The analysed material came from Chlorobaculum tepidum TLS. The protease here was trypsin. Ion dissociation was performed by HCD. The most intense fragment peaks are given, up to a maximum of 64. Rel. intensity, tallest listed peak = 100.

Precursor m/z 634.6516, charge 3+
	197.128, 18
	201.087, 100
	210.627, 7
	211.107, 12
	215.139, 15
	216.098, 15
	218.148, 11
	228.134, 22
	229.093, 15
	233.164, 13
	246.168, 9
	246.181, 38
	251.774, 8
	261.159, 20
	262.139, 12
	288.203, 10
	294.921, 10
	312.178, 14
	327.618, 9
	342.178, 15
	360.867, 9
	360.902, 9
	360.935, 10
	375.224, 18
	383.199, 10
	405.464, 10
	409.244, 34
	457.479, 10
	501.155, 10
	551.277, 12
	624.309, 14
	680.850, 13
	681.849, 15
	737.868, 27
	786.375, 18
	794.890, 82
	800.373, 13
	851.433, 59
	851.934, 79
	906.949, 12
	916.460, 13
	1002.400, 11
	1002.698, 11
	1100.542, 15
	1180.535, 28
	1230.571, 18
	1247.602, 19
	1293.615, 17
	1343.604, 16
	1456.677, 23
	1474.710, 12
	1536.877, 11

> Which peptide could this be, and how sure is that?
AEINNLFDREYQYVK, probability 99%

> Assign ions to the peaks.
201.09  b2
228.13  int. IN
229.09  int. NN
233.16  int. LF-CO
246.18  y2
261.16  int. LF
342.18  y5-NH3 2+
409.24  y3
624.31  y9 2+
680.85  y10 2+
737.87  y11 2+
786.38  y12-NH3 2+
794.89  y12 2+
851.43  y13 2+
851.93  y13 2+ isotope
906.95  y14-H2O 2+
1100.54  y8
1230.57  y9-NH3
1247.60  y9

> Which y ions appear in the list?
y2, y3, y8, y9, y10, y11, y12 and y13.

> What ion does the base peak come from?
The peak at m/z 201.087 is b2: the first 2 residues (AE), charge 1+.

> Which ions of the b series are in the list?
b2.